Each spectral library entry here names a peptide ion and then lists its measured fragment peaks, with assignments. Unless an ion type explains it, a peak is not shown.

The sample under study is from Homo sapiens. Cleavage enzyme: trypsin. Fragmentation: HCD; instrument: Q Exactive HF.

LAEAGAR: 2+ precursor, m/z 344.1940
BEGIN PEAKS
102.056: 11.7 imm. E,
112.088: 11.1 imm. R-NH3,
157.110: 5.3 y1-H2O,
157.134: 88.0 a2,
158.093: 17.4 y1-NH3,
175.120: 100.0 y1,
185.129: 44.0 b2,
229.131: 5.4 y2-NH3,
286.152: 10.3 y3-NH3,
303.179: 15.5 y3,
374.216: 47.7 y4,
485.245: 15.8 y5-H2O,
486.235: 11.3 y5-NH3,
503.259: 86.2 y5,
574.297: 72.2 y6
END PEAKS
Confidence: confident

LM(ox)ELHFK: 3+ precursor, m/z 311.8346
BEGIN PEAKS
110.072: 9.0 imm. H,
120.081: 100.0 imm. F,
129.103: 20.8 y1-H2O,
130.087: 17.4 y1-NH3,
147.113: 28.8 y1,
294.182: 4.5 y2,
328.186: 2.5 y5-H2O(2+),
431.242: 2.8 y3,
544.324: 2.3 y4
END PEAKS
Confidence: probable